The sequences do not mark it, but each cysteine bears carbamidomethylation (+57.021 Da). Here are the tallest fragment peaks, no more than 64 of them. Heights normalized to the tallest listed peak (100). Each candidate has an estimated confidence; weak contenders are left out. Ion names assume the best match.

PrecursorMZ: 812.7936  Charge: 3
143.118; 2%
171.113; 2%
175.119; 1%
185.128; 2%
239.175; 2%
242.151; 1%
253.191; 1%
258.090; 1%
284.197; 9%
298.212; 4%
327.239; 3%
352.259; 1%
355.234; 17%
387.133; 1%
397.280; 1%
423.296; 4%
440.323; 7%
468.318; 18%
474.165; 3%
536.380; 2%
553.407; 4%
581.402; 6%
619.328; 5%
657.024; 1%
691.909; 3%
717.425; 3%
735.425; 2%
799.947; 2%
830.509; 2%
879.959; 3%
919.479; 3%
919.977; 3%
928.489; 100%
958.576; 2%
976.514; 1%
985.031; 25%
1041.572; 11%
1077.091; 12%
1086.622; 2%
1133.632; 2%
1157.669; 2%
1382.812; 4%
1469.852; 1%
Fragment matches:
175.12 → y1 +R
717.43 → y6
830.51 → y7 +L
958.58 → y8 +Q
1086.62 → y9 +Q
1157.67 → y10 +A
1382.81 → y12 +PK
691.91 → y12^2
1469.85 → y13 +S
735.43 → y13^2
799.95 → y14^2 +E
879.96 → y15^2 +C
928.49 → y16^2 +P
985.03 → y17^2 +L
1041.57 → y18^2 +L
1077.09 → y19^2 +A
1133.63 → y20^2 +I
171.11 → b2 +GL
284.20 → b3 +I
355.23 → b4 +A
468.32 → b5 +L
581.40 → b6 +L
919.48 → y16-H2O^2
919.98 → y16-NH3^2
976.51 → y17-NH3^2
143.12 → a2
327.24 → a4
440.32 → a5
553.41 → a6
185.13 → int. IA
242.15 → int. QL
258.09 → int. PC
298.21 → int. LIA
387.13 → int. PCE
474.17 → int. PCES
Top candidate: GLIALLPCESPKAQQLSLQTLR
Assignment confidence: very high, 99%
Mods: only the fixed ones
Chemical formula: C107H186N30O32S
Calculated monoisotopic mass: 2435.3570 Da
Precursor mass error: +0.8 ppm
Bond coverage: 15 of 21

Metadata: Experimental condition: run type: standard. The fragmentation method was HCD. The sample consists of synthetic peptides.